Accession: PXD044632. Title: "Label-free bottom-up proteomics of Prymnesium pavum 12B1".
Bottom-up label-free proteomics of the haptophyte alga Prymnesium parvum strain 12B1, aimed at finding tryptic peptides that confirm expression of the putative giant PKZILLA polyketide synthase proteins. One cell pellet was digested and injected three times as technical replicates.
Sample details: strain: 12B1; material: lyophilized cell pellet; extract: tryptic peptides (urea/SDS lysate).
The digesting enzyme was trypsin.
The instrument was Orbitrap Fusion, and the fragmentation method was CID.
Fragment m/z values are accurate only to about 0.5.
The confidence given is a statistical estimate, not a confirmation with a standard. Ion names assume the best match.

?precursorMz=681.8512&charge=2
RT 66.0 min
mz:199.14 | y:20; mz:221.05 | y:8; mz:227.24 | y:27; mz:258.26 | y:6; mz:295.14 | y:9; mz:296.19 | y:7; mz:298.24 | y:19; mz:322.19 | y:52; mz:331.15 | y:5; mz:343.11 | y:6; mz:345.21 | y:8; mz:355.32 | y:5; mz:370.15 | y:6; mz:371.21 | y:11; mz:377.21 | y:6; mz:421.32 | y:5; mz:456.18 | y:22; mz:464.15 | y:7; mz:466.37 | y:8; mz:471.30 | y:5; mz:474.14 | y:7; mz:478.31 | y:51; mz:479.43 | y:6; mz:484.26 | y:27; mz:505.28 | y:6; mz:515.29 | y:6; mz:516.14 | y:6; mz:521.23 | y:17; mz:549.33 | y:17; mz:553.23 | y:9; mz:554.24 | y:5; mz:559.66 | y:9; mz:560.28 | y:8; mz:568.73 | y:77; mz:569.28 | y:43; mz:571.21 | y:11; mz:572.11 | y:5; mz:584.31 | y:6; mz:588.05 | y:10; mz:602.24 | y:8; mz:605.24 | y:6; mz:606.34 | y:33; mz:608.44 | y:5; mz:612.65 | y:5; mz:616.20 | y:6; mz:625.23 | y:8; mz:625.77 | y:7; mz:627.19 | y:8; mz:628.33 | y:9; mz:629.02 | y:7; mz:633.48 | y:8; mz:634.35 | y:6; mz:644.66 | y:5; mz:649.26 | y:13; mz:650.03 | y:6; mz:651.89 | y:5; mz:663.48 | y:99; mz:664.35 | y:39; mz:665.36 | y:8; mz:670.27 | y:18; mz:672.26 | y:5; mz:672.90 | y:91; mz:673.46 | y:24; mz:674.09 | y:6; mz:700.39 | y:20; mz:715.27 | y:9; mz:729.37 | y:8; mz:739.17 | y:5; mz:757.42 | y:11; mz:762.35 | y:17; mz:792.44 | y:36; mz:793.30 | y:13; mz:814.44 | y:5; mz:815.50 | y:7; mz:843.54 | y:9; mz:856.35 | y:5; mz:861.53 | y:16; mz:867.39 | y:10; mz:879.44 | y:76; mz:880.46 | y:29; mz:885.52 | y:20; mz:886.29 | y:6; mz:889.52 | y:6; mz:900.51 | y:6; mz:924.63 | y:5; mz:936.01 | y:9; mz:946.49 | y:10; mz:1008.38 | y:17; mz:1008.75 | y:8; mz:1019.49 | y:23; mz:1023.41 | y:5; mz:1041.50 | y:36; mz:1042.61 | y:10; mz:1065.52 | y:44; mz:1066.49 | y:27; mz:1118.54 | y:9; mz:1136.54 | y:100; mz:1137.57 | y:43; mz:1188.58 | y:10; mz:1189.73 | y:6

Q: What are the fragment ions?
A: y(2) = 322.19, y(3) = 421.32, y(4) = 478.31, y(5) = 549.33, y(6) = 606.34, y(7) = 663.48, y(8) = 792.44, y(9) = 879.44, y(10) = 1008.38, y(11) = 1065.52, y(12) = 1136.54, y(12)^2 = 568.73, b(2) = 227.24, b(3) = 298.24, b(4) = 355.32, b(5) = 484.26, b(6) = 571.21, b(7) = 700.39, b(8) = 757.42, b(9) = 814.44, b(10) = 885.52, b(12) = 1041.50, b(13) = 1188.58, y(12)-H2O = 1118.54, b(5)-H2O = 466.37, b(6)-H2O = 553.23, b(10)-H2O = 867.39, a(2) = 199.14, a(8) = 729.37, prec-H2O^2 = 672.90, y(4) 13C = 479.43, y(7) 13C = 664.35, y(8) 13C = 793.30, y(9) 13C = 880.46, b(12) 13C = 1042.61, y(11) 13C = 1066.49, y(12) 13C = 1137.57, b(13) 13C = 1189.73

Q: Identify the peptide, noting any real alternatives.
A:
1) LIAGESEGGAGVFR | 99%

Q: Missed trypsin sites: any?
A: The peptide contains none.

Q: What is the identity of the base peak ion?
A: m/z 1136.54: y(12), the last 12 residues (AGESEGGAGVFR), charge 1+.

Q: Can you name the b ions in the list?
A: b2, b3, b4, b5, b6, b7, b8, b9, b10, b12 and b13.

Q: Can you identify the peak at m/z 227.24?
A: Identity of m/z 227.24: b(2) - the first 2 residues (LI), charge 1+.